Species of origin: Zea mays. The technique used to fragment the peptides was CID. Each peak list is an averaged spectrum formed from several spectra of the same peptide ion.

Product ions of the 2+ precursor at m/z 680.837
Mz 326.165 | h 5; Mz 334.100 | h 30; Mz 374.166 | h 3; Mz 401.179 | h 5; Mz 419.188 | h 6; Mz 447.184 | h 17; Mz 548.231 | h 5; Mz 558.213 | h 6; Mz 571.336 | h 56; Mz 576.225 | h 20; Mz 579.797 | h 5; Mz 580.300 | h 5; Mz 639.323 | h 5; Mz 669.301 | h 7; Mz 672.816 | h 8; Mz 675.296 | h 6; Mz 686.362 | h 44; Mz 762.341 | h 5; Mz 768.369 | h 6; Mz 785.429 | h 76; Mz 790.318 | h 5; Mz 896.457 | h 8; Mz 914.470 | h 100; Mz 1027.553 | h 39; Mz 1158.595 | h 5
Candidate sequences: {"SDMLEVDPEVVK": 0.99}
Modified residues: none; Molecular formula: C58H97N13O22S; Calculated monoisotopic mass: 1359.6592 Da; Explained intensity: 92%; Backbone bonds with an ion: 6 of 11
Peak annotations: 326.165 (internal PEV) | 334.100 (b3) | 374.166 (internal MLE) | 419.188 (a4) | 447.184 (b4) | 548.231 (a5) | 558.213 (b5-H2O) | 571.336 (y5) | 576.225 (b5) | 579.797 (y10(2+)) | 580.300 (y10(2+) M+1) | 675.296 (b6) | 686.362 (y6) | 785.429 (y7) | 790.318 (b7) | 896.457 (y8-H2O) | 914.470 (y8) | 1027.553 (y9) | 1158.595 (y10)